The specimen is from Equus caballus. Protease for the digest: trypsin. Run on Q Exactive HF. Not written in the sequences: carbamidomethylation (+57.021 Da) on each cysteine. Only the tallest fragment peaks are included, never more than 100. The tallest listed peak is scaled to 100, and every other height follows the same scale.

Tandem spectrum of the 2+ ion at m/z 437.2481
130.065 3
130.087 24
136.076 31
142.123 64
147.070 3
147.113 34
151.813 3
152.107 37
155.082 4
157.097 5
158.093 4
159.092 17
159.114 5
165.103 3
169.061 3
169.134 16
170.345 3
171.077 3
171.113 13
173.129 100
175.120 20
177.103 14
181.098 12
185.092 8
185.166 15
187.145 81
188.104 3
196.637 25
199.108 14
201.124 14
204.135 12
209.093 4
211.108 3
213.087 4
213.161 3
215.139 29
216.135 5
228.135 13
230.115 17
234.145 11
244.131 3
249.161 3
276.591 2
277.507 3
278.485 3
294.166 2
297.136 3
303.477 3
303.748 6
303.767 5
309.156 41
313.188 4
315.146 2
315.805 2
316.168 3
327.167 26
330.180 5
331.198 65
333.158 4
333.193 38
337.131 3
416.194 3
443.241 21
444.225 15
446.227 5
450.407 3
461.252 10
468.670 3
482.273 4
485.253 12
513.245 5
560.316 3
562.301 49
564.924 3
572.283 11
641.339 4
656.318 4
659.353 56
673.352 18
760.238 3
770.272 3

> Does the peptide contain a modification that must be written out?
No, there is none to report.

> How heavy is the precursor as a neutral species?
The calculation (m/z − 1.00728) × 2 returns 872.482 Da.

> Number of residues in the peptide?
7 residues in total.

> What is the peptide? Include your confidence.
LTPTQWK
Probability: 0.99
Next best: none

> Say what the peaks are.
- y1-NH3, 130.09
- y1, 147.11
- Imm-W, 159.09
- a2, 187.15
- b2, 215.14
- int(PTQ-H2O), 309.16
- y2-NH3, 316.17
- int(PTQ), 327.17
- y5(2+), 330.18
- y2, 333.19
- int(TQW), 416.19
- y3-H2O, 443.24
- y3-NH3, 444.23
- y3, 461.25
- int(PTQW), 513.25
- y4, 562.30
- y5-H2O, 641.34
- y5, 659.35

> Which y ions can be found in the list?
y1, y2, y3, y4 and y5.

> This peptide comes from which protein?
Immmunoglobulin lambda light chain variable region (IGL, A0A0A1E487), residues 205 to 211.

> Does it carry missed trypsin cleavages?
The peptide contains none.